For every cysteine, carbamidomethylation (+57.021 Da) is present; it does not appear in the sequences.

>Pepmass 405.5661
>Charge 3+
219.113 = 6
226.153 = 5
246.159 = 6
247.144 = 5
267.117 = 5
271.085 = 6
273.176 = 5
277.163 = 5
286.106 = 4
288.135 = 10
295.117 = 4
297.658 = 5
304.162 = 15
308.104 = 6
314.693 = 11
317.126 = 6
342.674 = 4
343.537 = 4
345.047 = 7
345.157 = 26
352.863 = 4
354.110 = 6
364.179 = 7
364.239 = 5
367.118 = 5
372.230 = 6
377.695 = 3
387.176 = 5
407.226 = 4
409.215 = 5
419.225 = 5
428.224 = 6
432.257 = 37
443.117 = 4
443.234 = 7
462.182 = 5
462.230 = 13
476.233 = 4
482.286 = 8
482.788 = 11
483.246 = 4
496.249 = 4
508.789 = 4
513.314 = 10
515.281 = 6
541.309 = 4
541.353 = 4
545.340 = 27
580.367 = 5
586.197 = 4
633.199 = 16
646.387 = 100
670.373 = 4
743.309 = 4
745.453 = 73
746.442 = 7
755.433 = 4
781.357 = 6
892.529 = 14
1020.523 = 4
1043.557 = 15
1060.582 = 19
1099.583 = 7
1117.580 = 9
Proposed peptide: RSPSILVTDAR
Assignment confidence: 90%
Runners-up: none in contention
Modified residues: none
Elemental formula: C51H91N17O17
Monoisotopic mass: 1213.6779 Da
Error: -1.2 ppm
Matched intensity: 6%
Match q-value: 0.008
From protein: Sporulation protein RMD8 (RMD8, P43620)
Protein positions: 16-26
Observed mass: 1213.676 Da
Residues the ladder does not order: R1-S4, L6-V7, T8-D9, A10-R11
Matched peaks:
246.159,y2 +AR
462.230,y4 +TD
428.224,b4
541.309,b5 +I
513.314,a5

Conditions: The origin of the sample is Saccharomyces cerevisiae. Recorded for this sample: material: mitochondria. Protein digestion was performed with trypsin. The instrument in this experiment was impact II. Charge deconvolution was applied to those fragments whose charge was readable.